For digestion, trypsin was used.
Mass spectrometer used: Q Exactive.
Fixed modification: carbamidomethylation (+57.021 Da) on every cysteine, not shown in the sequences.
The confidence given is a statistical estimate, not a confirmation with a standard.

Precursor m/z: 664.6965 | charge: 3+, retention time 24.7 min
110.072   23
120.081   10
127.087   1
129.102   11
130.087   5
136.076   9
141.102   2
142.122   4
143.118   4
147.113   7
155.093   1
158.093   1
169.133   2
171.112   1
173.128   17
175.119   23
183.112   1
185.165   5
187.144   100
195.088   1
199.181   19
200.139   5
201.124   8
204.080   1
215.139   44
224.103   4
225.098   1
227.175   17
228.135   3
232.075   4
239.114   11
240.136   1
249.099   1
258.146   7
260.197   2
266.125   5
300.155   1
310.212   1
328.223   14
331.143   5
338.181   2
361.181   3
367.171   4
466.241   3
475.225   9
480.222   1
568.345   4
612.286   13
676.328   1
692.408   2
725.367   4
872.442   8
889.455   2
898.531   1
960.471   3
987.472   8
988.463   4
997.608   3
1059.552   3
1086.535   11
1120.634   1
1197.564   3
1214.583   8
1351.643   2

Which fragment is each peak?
{"725.367": "y6", "872.442": "y7 +F", "987.472": "y8 +D", "1086.535": "y9 +V", "1214.583": "y10 +Q", "1351.643": "y11 +H", "676.328": "y11^2", "889.455": "y15^2", "215.139": "b2 +TI", "328.223": "b3 +L", "1120.634": "b10", "1197.564": "y10-NH3", "310.212": "b3-H2O", "187.144": "a2", "173.128": "int VT-CO", "183.112": "int VT-H2O", "199.181": "int IL-CO", "200.139": "int QV-CO", "201.124": "int VT", "227.175": "int IL", "228.135": "int QV", "239.114": "int TH", "266.125": "int HQ", "338.181": "int VTH", "367.171": "int THQ", "466.241": "int VTHQ", "480.222": "int HQVD", "110.072": "immonium H", "120.081": "immonium F"}

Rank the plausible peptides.
TILLVTHQVDFLHNVDQ
Certainty: high

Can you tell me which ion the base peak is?
What appears at m/z 187.144 is a2, namely the first 2 residues (TI), charge 1+, minus CO.

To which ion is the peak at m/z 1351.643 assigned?
The signal at m/z 1351.643 corresponds to y11, namely the last 11 residues (HQVDFLHNVDQ), charge 1+.

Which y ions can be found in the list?
y6, y7, y8, y9, y10, y11 and y15.

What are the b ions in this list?
b2, b3 and b10.